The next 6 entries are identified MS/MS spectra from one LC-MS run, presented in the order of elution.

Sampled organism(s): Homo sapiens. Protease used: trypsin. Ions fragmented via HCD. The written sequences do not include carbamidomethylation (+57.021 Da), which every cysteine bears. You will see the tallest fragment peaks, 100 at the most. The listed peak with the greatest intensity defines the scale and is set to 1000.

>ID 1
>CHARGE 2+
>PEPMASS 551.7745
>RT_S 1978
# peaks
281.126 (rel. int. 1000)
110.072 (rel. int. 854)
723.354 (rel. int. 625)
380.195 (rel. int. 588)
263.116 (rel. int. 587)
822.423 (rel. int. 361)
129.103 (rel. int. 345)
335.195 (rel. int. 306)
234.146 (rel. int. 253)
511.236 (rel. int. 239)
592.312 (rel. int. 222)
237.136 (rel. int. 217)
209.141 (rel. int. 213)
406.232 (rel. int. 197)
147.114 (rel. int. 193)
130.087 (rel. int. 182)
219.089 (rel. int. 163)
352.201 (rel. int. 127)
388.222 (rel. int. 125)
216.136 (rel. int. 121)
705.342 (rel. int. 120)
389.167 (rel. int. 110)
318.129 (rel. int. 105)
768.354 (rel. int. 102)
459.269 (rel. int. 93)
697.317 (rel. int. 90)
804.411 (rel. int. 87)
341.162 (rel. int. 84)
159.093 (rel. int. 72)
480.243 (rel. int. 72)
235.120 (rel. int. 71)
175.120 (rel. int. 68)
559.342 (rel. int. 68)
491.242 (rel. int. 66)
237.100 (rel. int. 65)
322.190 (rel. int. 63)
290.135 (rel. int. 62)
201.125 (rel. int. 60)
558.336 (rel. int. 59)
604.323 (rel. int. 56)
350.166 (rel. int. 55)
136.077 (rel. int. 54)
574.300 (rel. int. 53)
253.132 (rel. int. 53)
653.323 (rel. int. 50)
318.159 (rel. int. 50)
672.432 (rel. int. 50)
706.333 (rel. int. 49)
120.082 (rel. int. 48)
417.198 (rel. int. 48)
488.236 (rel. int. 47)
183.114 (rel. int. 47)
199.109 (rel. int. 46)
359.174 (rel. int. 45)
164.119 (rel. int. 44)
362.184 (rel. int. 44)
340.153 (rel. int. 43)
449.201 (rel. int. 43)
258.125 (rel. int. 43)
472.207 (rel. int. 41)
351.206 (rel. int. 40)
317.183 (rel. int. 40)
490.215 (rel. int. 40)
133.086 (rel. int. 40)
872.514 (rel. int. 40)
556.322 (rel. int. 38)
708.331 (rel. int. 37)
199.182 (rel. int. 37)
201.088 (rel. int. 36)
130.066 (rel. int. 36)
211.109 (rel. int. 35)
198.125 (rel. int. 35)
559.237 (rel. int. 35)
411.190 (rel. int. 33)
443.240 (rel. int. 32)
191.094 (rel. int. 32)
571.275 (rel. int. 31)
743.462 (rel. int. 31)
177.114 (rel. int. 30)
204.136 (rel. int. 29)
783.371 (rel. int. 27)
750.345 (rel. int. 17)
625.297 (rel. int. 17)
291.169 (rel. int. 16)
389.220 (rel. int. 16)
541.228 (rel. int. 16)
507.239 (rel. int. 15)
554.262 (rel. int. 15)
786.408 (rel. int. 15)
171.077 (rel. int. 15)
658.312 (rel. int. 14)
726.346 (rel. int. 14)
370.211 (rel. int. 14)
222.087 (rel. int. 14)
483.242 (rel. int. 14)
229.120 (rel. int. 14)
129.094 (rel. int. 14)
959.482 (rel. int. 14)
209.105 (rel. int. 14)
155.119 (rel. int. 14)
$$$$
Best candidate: [Acetyl]-THVMWATSK
Confidence: very high
Intensity explained: 79%
Bonds covered: 8 of 8
Taxon: Homo sapiens
Stretches of unproven order: none
Marked peaks: 281.126 [b2], 110.072 [immonium H], 723.354 [y6], 380.195 [b3], 263.116 [b2-H2O], 822.423 [y7], 129.103 [y1-H2O], 335.195 [y3], 234.146 [y2], 511.236 [b4], 592.312 [y5], 237.136 [internal-HV], 209.141 [internal-HV-CO], 406.232 [y4], 147.114 [y1], 130.087 [y1-NH3], 352.201 [a3], 388.222 [y4-H2O], 216.136 [y2-H2O], 705.342 [y6-H2O], 389.167 [internal-MWA], 318.129 [internal-MW], 768.354 [b6], 697.317 [b5], 804.411 [y7-H2O], 341.162 [internal-WAT-H2O], 159.093 [immonium W], 480.243 [y8²⁺], 290.135 [internal-MW-CO], 574.300 [y5-H2O], 253.132 [a2], 706.333 [y6-NH3], 417.198 [internal-VMW], 488.236 [internal-VMWA], 359.174 [internal-WAT], 362.184 [y6²⁺], 340.153 [b5-H2O²⁺], 258.125 [internal-WA], 317.183 [y3-H2O], 490.215 [internal-MWAT], 750.345 [b6-H2O], 554.262 [internal-HVMW], 483.242 [a4], 959.482 [y8]

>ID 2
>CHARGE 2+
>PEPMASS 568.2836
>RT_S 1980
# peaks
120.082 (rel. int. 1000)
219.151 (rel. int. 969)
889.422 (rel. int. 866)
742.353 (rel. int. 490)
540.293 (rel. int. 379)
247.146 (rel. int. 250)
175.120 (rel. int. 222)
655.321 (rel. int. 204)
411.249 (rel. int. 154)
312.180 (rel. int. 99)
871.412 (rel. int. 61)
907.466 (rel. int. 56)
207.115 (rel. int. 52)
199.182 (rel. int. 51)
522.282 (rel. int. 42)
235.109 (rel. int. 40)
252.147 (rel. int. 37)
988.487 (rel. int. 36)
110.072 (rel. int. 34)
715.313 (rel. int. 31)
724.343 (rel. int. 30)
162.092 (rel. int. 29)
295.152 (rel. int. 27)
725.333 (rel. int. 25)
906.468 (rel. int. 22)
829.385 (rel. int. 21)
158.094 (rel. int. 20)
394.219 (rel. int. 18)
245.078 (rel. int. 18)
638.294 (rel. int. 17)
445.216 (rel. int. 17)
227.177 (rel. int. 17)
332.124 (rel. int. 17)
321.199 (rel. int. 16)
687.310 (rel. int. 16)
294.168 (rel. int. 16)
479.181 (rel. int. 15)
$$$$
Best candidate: FVFSDQ[Deamidated]VHR
Confidence: very high
Intensity explained: 94%
Bonds covered: 8 of 8
Taxon: Homo sapiens
Stretches of unproven order: none
Marked peaks: 120.082 [immonium F], 219.151 [a2], 889.422 [y7], 742.353 [y6], 540.293 [y4], 247.146 [b2], 175.120 [y1], 655.321 [y5], 411.249 [y3], 312.180 [y2], 871.412 [y7-H2O], 207.115 [internal-FS-CO], 522.282 [y4-H2O], 235.109 [internal-FS], 988.487 [y8], 110.072 [immonium H], 724.343 [y6-H2O], 295.152 [y2-NH3], 725.333 [y6-NH3], 158.094 [y1-NH3], 394.219 [b3], 245.078 [internal-DQ[Deamidated]], 638.294 [y5-NH3], 445.216 [y7²⁺], 294.168 [y2-H2O], 479.181 [internal-FSDQ[Deamidated]]

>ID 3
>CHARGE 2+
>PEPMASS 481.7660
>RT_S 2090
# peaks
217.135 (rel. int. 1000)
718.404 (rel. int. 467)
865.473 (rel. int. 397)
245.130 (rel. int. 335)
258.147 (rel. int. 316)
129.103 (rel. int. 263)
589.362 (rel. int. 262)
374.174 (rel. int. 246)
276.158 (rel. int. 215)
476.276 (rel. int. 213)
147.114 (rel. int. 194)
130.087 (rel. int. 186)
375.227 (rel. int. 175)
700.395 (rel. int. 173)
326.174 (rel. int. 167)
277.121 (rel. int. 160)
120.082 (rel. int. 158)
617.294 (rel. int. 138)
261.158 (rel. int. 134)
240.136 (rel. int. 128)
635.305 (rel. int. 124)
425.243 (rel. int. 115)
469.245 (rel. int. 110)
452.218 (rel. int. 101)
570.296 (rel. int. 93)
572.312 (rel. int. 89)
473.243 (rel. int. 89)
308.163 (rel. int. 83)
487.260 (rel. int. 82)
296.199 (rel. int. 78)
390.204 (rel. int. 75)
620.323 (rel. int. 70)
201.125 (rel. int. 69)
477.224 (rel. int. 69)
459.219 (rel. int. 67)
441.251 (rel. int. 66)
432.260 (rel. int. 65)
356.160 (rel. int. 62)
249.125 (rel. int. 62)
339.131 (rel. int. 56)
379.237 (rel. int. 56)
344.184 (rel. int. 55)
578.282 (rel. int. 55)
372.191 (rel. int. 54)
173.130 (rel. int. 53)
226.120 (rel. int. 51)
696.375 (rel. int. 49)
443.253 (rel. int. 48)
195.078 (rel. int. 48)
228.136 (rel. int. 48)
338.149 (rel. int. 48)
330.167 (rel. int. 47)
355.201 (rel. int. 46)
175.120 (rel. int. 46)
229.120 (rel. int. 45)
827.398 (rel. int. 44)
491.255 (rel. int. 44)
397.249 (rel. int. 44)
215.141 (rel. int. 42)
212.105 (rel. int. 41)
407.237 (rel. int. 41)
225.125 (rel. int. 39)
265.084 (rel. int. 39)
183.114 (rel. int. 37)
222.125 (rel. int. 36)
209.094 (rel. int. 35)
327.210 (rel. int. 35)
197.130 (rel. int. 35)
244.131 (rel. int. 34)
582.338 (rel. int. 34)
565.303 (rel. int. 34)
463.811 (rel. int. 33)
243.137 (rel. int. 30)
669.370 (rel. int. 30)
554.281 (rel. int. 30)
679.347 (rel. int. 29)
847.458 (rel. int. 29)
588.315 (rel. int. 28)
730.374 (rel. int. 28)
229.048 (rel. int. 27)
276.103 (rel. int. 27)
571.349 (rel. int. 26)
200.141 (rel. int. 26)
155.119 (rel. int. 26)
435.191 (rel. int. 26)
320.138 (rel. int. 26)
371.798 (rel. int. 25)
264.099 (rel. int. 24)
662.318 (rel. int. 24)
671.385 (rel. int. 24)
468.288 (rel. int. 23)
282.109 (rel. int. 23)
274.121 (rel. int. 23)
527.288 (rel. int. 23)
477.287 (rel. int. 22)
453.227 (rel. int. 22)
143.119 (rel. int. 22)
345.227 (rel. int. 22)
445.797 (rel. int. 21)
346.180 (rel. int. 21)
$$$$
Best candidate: PFQ[Deamidated]LTVEK
Confidence: very high
Intensity explained: 67%
Bonds covered: 7 of 7
Taxon: Homo sapiens
Stretches of unproven order: none
Marked peaks: 217.135 [a2], 718.404 [y6], 865.473 [y7], 245.130 [b2], 258.147 [y2-H2O], 129.103 [y1-H2O], 589.362 [y5], 374.174 [b3], 276.158 [y2], 476.276 [y4], 147.114 [y1], 130.087 [y1-NH3], 375.227 [y3], 700.395 [y6-H2O], 326.174 [internal-Q[Deamidated]LT-H2O], 277.121 [internal-FQ[Deamidated]], 120.082 [immonium F], 469.245 [b4-H2O], 570.296 [b5-H2O], 487.260 [b4], 390.204 [internal-FQ[Deamidated]L], 201.125 [internal-TV], 356.160 [b3-H2O], 249.125 [internal-FQ[Deamidated]-CO], 344.184 [internal-Q[Deamidated]LT], 173.130 [internal-TV-CO], 443.253 [internal-Q[Deamidated]LTV], 330.167 [internal-TVE], 229.120 [internal-VE], 491.255 [internal-FQ[Deamidated]LT], 215.141 [internal-LT], 183.114 [internal-TV-H2O], 197.130 [internal-LT-H2O], 243.137 [internal-Q[Deamidated]L], 669.370 [b6-H2O], 847.458 [y7-H2O], 571.349 [y5-H2O], 346.180 [a3]

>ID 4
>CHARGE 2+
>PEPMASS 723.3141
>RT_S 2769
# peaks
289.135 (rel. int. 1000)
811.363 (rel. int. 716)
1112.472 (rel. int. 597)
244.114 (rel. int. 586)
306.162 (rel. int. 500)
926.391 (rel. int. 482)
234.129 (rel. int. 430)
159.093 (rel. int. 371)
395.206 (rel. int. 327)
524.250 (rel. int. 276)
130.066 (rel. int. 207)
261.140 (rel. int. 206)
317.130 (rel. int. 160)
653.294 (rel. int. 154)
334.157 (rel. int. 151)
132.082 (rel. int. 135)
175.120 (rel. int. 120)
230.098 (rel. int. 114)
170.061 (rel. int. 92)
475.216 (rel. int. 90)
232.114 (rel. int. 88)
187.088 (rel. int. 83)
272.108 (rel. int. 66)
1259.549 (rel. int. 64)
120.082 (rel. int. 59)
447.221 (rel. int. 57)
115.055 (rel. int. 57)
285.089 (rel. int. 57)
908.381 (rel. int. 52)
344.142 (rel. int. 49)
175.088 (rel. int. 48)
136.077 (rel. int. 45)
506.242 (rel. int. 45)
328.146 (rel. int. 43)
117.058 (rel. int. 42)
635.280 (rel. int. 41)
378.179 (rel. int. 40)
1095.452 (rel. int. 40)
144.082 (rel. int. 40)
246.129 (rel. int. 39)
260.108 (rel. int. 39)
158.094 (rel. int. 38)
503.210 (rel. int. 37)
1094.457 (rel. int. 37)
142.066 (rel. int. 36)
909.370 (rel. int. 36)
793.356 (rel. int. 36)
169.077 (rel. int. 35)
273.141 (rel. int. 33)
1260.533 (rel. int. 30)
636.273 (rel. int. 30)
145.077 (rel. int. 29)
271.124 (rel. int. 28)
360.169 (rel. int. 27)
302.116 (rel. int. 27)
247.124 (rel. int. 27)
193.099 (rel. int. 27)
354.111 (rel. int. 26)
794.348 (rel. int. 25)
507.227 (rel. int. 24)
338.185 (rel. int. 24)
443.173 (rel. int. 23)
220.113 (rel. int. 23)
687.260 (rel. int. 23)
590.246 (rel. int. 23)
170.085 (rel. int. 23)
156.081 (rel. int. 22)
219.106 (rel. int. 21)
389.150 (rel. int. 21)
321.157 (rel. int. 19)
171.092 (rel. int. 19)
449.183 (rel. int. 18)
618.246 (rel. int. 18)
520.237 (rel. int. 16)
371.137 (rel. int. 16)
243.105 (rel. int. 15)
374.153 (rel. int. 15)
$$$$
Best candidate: WFWDSAEEGYR
Confidence: very high
Intensity explained: 51%
Bonds covered: 9 of 10
Taxon: Homo sapiens
Stretches of unproven order: S5-A6
Marked peaks: 811.363 [y7], 1112.472 [y9], 306.162 [a2], 926.391 [y8], 159.093 [immonium W], 395.206 [y3], 524.250 [y4], 653.294 [y5], 334.157 [b2], 175.120 [y1], 1259.549 [y10], 120.082 [immonium F], 908.381 [y8-H2O], 136.077 [immonium Y], 506.242 [y4-H2O], 635.280 [y5-H2O], 378.179 [y3-NH3], 1095.452 [y9-NH3], 158.094 [y1-NH3], 1094.457 [y9-H2O], 909.370 [y8-NH3], 793.356 [y7-H2O], 636.273 [y5-NH3], 302.116 [internal-WD], 507.227 [y4-NH3], 338.185 [y2], 389.150 [internal-WDS], 321.157 [y2-NH3], 449.183 [internal-FWD], 520.237 [b3], 371.137 [internal-WDS-H2O]

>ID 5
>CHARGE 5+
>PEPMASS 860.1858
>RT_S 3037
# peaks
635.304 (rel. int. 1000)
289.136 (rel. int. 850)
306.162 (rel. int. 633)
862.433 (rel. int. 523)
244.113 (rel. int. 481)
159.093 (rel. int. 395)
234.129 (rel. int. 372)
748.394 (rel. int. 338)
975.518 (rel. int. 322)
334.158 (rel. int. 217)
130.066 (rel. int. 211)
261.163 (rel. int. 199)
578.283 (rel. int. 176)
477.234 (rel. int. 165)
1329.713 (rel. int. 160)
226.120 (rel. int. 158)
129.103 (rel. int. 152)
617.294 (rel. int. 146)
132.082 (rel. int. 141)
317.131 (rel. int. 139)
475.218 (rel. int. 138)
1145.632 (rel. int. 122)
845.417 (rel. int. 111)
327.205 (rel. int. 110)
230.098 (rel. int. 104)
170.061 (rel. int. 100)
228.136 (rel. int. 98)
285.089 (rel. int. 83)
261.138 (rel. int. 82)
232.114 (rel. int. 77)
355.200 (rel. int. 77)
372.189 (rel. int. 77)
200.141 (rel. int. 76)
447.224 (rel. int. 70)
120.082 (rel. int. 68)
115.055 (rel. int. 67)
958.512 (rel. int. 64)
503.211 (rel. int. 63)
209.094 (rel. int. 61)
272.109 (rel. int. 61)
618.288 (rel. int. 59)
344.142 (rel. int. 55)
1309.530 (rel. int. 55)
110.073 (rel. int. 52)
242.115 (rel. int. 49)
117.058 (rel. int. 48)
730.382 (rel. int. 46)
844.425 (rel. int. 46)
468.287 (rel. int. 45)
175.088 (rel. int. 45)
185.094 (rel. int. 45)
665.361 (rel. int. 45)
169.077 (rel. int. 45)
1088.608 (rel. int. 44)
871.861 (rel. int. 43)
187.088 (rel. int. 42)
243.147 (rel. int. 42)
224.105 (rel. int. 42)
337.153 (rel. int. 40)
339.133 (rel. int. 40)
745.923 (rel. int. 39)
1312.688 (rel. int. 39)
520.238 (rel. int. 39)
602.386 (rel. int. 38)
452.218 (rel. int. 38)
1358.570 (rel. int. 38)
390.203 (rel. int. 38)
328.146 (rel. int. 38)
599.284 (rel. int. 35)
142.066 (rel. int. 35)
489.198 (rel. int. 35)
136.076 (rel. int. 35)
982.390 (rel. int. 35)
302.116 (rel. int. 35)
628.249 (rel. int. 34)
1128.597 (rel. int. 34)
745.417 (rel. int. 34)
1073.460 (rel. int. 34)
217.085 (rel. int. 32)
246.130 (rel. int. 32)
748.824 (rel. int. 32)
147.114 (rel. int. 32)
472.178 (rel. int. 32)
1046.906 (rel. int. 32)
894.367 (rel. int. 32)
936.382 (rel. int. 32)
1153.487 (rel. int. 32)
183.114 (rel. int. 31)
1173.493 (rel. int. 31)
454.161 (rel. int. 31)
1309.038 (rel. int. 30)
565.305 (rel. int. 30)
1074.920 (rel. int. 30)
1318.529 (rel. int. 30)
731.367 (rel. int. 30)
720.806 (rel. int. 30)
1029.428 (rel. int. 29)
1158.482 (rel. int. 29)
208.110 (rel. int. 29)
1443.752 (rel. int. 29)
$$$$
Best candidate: WFWDSAEEGYRTYHMDEYDEDKNPSGIINLGTSENK
Confidence: high
Intensity explained: 52%
Bonds covered: 14 of 35
Taxon: Homo sapiens
Stretches of unproven order: W1-F2, D4-K22, P24-S25, E34-N35
Marked peaks: 635.304 [y6], 306.162 [a2], 862.433 [y8], 159.093 [immonium W], 748.394 [y7], 975.518 [y9], 334.158 [b2], 578.283 [y5], 477.234 [y4], 1329.713 [y13], 129.103 [y1-H2O], 617.294 [y6-H2O], 1145.632 [y11], 228.136 [internal-IN], 355.200 [internal-PSGI], 372.189 [y3-H2O], 200.141 [internal-IN-CO], 120.082 [immonium F], 110.073 [immonium H], 242.115 [internal-PSG], 730.382 [y7-H2O], 844.425 [y8-H2O], 468.287 [internal-PSGII], 185.094 [internal-PS], 665.361 [y13²⁺], 1088.608 [y10], 187.088 [y3-NH3²⁺], 243.147 [y2-H2O], 224.105 [internal-PSG-H2O], 1312.688 [y13-NH3], 520.238 [b3], 390.203 [y3], 136.076 [immonium Y], 302.116 [internal-WD], 1128.597 [y11-NH3], 217.085 [internal-SE], 147.114 [y1], 731.367 [y7-NH3], 1443.752 [y14]

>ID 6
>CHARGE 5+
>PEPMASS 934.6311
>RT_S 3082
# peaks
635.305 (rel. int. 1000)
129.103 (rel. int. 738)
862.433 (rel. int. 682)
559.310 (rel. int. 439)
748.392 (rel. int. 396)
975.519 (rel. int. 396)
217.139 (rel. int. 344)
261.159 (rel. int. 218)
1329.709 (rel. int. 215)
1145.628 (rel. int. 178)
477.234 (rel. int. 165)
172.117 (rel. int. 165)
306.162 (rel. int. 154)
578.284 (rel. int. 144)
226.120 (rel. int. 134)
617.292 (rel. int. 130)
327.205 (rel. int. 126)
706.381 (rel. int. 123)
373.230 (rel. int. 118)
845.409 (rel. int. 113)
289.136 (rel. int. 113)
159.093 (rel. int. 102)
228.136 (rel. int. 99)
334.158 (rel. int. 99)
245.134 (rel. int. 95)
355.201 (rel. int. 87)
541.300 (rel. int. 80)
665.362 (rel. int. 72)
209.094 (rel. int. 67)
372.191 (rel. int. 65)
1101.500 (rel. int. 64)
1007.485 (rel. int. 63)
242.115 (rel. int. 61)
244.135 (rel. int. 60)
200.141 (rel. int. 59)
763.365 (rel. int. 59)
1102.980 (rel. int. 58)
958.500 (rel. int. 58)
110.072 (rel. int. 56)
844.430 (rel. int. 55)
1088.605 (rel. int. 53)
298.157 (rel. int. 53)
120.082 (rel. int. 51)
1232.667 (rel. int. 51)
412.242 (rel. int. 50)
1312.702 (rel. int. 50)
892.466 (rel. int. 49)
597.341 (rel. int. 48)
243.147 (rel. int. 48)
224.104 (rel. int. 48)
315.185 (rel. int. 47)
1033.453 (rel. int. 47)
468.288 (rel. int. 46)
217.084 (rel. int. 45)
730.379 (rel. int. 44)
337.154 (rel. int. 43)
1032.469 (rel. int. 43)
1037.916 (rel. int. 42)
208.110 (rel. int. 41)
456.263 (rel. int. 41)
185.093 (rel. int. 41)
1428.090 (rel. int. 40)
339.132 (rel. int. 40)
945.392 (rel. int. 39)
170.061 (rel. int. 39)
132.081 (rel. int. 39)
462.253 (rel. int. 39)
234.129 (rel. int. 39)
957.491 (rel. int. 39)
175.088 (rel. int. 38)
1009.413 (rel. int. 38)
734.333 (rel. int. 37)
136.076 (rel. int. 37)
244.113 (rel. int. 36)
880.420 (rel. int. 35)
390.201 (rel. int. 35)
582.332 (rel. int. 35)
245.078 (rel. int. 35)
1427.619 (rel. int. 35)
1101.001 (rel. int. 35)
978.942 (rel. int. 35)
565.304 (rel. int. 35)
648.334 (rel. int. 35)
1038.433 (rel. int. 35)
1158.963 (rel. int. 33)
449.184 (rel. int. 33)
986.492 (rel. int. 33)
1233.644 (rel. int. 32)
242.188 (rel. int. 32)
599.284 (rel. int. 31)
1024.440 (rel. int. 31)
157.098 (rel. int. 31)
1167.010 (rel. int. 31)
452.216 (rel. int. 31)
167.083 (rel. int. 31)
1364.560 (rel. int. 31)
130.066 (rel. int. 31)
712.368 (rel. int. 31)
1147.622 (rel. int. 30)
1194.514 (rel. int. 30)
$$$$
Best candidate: MIKWFWDSAEEGYRTYHMDEYDEDKNPSGIINLGTSENK
Confidence: very high
Intensity explained: 80%
Bonds covered: 21 of 38
Taxon: Homo sapiens
Stretches of unproven order: M1-I2, S8-Y16, M18-D22, E23-N26, N38-K39
Marked peaks: 635.305 [y6], 129.103 [y1-H2O], 862.433 [y8], 559.310 [b4], 748.392 [y7], 975.519 [y9], 217.139 [a2], 261.159 [y2], 1329.709 [y13], 1145.628 [y11], 477.234 [y4], 306.162 [internal-WF-CO], 578.284 [y5], 617.292 [y6-H2O], 706.381 [b5], 373.230 [b3], 845.409 [y8-NH3], 159.093 [immonium W], 228.136 [internal-IN], 334.158 [internal-WF], 245.134 [b2], 355.201 [internal-PSGI], 541.300 [b4-H2O], 665.362 [y13²⁺], 372.191 [y3-H2O], 1101.500 [b17²⁺+i], 1007.485 [b7], 242.115 [internal-PSG], 244.135 [y2-NH3], 200.141 [internal-IN-CO], 958.500 [y9-NH3], 110.072 [immonium H], 844.430 [y8-H2O], 1088.605 [y10], 120.082 [immonium F], 1232.667 [y12], 1312.702 [y13-NH3], 892.466 [b6], 243.147 [y2-H2O], 224.104 [internal-PSG-H2O], 315.185 [internal-KW], 468.288 [internal-PSGII], 217.084 [internal-SE], 730.379 [y7-H2O], 1032.469 [b16²⁺], 185.093 [internal-PS], 462.253 [internal-KWF], 734.333 [b17³⁺], 136.076 [immonium Y], 390.201 [y3], 582.332 [internal-PSGIIN], 245.078 [internal-DE], 1427.619 [b22²⁺], 1101.001 [b17²⁺], 648.334 [internal-KWFW], 449.184 [internal-FWD], 242.188 [internal-IK], 157.098 [internal-PS-CO], 167.083 [internal-PS-H2O], 1194.514 [b29³⁺]